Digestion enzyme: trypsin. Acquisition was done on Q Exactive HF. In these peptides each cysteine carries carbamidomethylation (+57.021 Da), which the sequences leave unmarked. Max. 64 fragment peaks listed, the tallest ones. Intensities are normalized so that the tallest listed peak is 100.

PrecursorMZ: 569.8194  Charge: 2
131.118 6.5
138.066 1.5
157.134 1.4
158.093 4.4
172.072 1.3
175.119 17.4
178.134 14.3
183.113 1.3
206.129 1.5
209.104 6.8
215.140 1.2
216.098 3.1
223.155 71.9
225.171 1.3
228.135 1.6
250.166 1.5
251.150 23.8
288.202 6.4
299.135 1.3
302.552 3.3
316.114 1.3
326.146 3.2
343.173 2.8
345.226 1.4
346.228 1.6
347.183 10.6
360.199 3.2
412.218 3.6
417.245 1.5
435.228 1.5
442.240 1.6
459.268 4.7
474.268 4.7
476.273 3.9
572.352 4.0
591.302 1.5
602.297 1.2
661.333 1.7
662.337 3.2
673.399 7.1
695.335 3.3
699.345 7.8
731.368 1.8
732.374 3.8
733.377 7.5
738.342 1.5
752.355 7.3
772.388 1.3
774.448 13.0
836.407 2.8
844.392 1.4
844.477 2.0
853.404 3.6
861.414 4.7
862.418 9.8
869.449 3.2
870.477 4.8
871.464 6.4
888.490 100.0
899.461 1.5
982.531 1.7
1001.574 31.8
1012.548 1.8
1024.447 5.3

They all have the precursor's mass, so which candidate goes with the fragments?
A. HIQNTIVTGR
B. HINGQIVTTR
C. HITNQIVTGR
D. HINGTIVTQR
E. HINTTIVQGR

Final answer: E, HINTTIVQGR. The number of matched b and y ions is 4 for A, 5 for B, 5 for C, 5 for D and 9 for E.

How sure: 99%
Peak labels: [(158.093, "y1-NH3"), (175.119, "y1"), (215.140, "TI internal"), (216.098, "NT internal"), (223.155, "a2"), (228.135, "IN internal"), (251.150, "b2"), (343.173, "y3-NH3"), (347.183, "b3-H2O"), (360.199, "y3"), (442.240, "y4-NH3"), (459.268, "y4"), (572.352, "y5"), (673.399, "y6"), (774.448, "y7"), (870.477, "y8-H2O"), (871.464, "y8-NH3"), (888.490, "y8"), (1001.574, "y9")]
Likely also present: NGNTGYDEIR/2 at m/z 569.76, with b2 172.072, y2 288.202, y3 417.245, y5 695.335, y6 752.355, y7 853.404